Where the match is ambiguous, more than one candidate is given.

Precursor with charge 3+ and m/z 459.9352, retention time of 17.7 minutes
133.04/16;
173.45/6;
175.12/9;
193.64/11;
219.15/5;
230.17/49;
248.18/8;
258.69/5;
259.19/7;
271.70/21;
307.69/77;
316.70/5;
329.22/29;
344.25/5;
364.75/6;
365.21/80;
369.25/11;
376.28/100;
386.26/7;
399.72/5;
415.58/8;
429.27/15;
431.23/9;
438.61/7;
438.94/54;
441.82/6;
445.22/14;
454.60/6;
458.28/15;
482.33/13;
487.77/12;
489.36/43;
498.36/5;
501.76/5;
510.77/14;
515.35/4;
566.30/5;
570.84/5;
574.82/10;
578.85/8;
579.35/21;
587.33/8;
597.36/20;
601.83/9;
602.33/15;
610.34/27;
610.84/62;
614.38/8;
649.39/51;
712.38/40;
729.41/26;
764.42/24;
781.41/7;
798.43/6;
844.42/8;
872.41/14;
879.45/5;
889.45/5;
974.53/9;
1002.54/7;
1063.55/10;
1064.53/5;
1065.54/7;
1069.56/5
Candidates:
1) (+229.16)-RLDDC(+57.02)LK(+229.16) (confident)
Mods: a TMT 6/10/11-plex tag on the N-terminus, carbamidomethylation on C5 and a TMT 6/10/11-plex tag on K7
Molecular formula: C53[13C]8H106N14[15N]2O17S
Precursor error: -1.0 ppm
Backbone bonds with an ion: 6 of 6
Stretches of unproven order: none
Peak identities:
133.04 Imm-C(cam)
193.64 b1++
230.17 tag ion
307.69 b3++
365.21 b4++
376.28 y1
445.22 b5++
482.33 b2-NH3
487.77 y6-H2O++
489.36 y2
501.76 b6++
597.36 b3-NH3
614.38 b3
649.39 y3
712.38 b4-NH3
729.41 b4
764.42 y4
872.41 b5-NH3
879.45 y5
889.45 b5

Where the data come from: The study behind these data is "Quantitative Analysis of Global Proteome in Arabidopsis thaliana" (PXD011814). In terms of species, the sample is from Arabidopsis thaliana. The sample: material: seedling. Peptides were generated by digestion with trypsin. Data were collected with HCD fragmentation on Q Exactive.